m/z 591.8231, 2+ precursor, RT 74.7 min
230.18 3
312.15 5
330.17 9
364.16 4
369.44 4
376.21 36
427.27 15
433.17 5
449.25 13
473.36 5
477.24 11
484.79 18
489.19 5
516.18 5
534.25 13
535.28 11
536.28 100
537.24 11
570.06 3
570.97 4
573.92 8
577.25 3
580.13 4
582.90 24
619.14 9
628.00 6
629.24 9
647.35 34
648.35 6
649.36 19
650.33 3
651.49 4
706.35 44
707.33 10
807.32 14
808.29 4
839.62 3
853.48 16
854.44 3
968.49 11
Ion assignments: y(1)+ = 376.21, y(2)+ = 536.28, y(3)+ = 649.36, y(4)+ = 706.35, y(5)+ = 853.48, y(5)++ = 427.27, y(6)+ = 968.49, y(6)++ = 484.79, b(3)+ = 330.17, b(4)+ = 477.24, b(5)+ = 534.25, b(6)+ = 647.35, b(7)+ = 807.32, b(3)-H2O+ = 312.15, b(5)-H2O+ = 516.18, b(6)-H2O+ = 629.24, a(4)+ = 449.25, p-H2O++ = 582.90, y(2)+ iso1 = 537.24, b(6)+ iso1 = 648.35, y(3)+ iso1 = 650.33, y(4)+ iso1 = 707.33, b(7)+ iso1 = 808.29, y(5)+ iso1 = 854.44
Suggested sequence: ITDFGLC(+57.02)K(+229.16)
Est. probability: 98%
Other candidates: n/a
PTMs: carbamidomethylation on C7 and a TMT 6/10/11-plex tag on K8
Formula: C50[13C]4H88N11[15N]O15S
Mass error: -0.1 ppm
Explained intensity: 84%
Measured neutral mass: 1181.632 Da
Order not shown by the fragments: I1-T2

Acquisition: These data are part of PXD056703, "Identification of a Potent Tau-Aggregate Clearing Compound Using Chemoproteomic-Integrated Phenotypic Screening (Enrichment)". Organism: Homo sapiens. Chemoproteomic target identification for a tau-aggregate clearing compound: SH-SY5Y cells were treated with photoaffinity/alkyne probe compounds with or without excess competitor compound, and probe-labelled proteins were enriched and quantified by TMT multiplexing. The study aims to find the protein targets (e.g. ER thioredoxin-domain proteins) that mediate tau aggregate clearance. Sample details: strain: SH-SY5Y; material: cell lysate; extract: streptavidin enrichment of probe-labelled proteins. The digest was prepared with trypsin. Instrument: Orbitrap Fusion Lumos, CID. Fragment tolerance: 0.5 m/z.